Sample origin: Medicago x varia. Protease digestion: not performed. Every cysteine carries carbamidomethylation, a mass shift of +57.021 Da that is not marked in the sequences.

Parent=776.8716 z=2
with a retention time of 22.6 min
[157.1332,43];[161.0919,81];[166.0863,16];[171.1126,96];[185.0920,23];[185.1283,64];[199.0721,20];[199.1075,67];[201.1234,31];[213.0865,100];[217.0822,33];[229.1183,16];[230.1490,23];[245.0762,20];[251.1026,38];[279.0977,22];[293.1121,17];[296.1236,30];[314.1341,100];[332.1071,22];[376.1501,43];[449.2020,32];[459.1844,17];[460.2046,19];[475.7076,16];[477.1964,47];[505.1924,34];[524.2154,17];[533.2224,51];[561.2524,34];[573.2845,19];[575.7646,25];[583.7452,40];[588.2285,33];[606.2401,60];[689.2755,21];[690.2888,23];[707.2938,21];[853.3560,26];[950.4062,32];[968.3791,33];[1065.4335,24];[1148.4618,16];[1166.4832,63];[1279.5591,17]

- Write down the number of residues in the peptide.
  It contains 14 residues.

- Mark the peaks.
  internal-LA-28: 157.1332
y2: 161.0919
a2: 171.1126
internal-PD-28: 185.0920
internal-LA: 185.1283
internal-DT-18: 199.0721
b2: 199.1075
internal-DI-28: 201.1234
internal-PD: 213.0865
internal-DT: 217.0822
internal-DI: 229.1183
internal-TK: 230.1490
internal-DY-28: 251.1026
internal-DY: 279.0977
internal-YE: 293.1121
b3-18: 296.1236
b3: 314.1341
internal-DTD: 332.1071
internal-PDY: 376.1501
a4: 449.2020
b4-18: 459.1844
internal-KDTD: 460.2046
b8^2: 475.7076
b4: 477.1964
internal-PDYE: 505.1924
b10^2: 583.7452
b5-18: 588.2285
b5: 606.2401
b6-18: 689.2755
b6: 707.2938
b8: 950.4062
b10: 1166.4832
b11: 1279.5591

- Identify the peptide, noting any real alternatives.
  TPDYETKDTDILAA
Reliability: 98%

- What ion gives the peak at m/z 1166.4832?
  That peak, m/z 1166.4832, is b10: the first 10 residues (TPDYETKDTD), charge 1+.

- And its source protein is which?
  Ribulose bisphosphate carboxylase large chain (rbcL, P04991, Medicago sativa), residues 26 to 39 (other genes whose proteins hold it: 8).